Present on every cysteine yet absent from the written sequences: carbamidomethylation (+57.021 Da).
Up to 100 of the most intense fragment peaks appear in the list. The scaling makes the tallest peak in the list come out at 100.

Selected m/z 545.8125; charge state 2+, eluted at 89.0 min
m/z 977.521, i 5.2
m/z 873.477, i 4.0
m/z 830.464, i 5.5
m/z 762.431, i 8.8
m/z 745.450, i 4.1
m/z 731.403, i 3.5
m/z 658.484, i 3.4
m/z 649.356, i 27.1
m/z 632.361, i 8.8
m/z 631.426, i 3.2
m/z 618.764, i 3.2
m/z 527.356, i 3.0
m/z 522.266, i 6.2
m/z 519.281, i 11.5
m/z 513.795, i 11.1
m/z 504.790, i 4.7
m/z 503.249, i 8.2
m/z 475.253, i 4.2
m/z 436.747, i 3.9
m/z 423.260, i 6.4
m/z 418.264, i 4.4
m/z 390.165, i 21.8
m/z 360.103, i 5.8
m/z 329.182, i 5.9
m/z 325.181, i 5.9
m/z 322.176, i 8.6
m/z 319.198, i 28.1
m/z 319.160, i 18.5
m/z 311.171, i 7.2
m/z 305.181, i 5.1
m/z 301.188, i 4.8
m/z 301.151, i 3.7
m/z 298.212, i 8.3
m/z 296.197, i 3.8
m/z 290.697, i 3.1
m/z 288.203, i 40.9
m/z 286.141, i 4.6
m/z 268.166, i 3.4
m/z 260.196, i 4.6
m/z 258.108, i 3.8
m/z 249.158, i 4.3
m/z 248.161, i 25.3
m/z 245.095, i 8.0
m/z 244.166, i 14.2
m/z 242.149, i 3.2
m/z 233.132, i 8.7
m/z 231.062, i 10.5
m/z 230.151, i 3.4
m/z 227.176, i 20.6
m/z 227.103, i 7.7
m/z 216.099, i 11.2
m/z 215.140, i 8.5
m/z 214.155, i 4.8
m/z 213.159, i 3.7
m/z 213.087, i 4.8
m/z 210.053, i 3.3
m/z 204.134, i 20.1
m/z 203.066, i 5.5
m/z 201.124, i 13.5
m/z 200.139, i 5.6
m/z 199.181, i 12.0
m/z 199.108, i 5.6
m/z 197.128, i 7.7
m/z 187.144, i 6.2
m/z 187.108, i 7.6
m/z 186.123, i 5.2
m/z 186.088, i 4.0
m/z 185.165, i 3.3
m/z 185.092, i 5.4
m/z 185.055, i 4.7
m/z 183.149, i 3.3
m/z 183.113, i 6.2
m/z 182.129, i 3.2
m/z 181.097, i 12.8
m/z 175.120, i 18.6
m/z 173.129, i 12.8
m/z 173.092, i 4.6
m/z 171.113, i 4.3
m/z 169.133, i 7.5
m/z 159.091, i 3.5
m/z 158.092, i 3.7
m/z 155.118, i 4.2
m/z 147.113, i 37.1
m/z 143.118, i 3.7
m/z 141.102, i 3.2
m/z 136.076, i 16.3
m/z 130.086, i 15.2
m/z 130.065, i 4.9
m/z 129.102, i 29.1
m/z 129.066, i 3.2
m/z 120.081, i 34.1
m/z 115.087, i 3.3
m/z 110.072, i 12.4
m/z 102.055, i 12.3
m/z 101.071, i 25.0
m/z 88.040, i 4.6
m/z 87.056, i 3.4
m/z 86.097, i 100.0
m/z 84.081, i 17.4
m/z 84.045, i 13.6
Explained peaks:
imm E-H2O 84.045
imm K-NH3 84.081
imm L/I 86.097
imm Q 101.071
imm E 102.055
y1-H2O 129.102
y1-NH3 130.086
imm Y 136.076
y1 147.113
a2 173.129
b2-H2O 183.113
b2 201.124
y2 260.196
a3 301.188
b3-H2O 311.171
y5²⁺ 325.181
b3 329.182
internal PEY 390.165
y3 423.260
y7-H2O²⁺ 436.747
internal LPEY 503.249
y5 649.356
y7-NH3 873.477
Putative peptide: LSQLPEYIK - secure
Calculated mass: 1089.6070 Da
Error: +3.1 ppm
Bond coverage: 6 of 8
Measured neutral mass: 1089.610 Da
Residues the ladder does not order: L1-S2, P5-E6

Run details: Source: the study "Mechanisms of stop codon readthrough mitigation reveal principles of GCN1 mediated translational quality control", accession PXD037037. The study covers Caenorhabditis elegans and Homo sapiens. Peptides were produced with trypsin as the protease. Instrument: Q Exactive HF, HCD.